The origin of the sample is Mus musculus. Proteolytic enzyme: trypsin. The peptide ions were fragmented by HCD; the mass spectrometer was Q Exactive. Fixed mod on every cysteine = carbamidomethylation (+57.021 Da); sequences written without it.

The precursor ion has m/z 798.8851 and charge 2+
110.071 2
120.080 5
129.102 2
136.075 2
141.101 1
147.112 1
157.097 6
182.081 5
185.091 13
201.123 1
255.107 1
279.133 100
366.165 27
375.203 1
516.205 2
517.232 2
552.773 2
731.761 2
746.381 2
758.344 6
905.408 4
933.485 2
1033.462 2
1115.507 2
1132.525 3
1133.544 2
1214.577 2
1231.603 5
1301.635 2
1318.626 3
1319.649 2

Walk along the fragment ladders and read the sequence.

The neutral mass calculated from the precursor m/z 798.8851 and charge 2+ is 1595.756 Da.

y series read C-terminus first; origin at water plus a proton (19.018):
y1 182.081: +163.063 = Y
y2 279.133: +97.052 = P
y3 366.165: +87.032 = S
Subtract the last y ion from the whole peptide (MH+): 1230.60 = a gap that this step does not resolve

b ladder (N-terminus first), start = proton (1.007):
b ion 516.205: +515.198 = a gap that this step does not resolve
b ion 758.344: +242.139 = a gap, perhaps E + L/I, or K + N
b ion 905.408: +147.064 = F
b ion 1033.462: +128.054 = Q
b ion 1132.525: +99.063 = V
b ion 1231.603: +99.078 = V
b ion 1318.626: +87.023 = S
The whole peptide (MH+ - H2O) lies 260.13 above the last b ion, matching a gap, perhaps L/I + M(+15.99), or P + Y

These singly charged ions give only part of the sequence: (515.198 Da)(242.139 Da)FQVVSPY.

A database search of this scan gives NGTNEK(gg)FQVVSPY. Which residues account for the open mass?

515.198 = NGTNE (calculated 515.198)
242.139 = K(gg) (calculated 242.138)
The peptide's calculated mass is 1595.758 Da.

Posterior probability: 0.99
Fragment annotation:
120.080,immonium F
136.075,immonium Y
157.097,internal SP-CO
182.081,y1
185.091,internal SP
255.107,b3-H2O
279.133,y2
366.165,y3
375.203,internal FQV
516.205,b5
517.232,b8^2+
758.344,b6
905.408,b7
1033.462,b8
1115.507,b9-NH3
1132.525,b9
1214.577,b10-NH3
1231.603,b10
1318.626,b11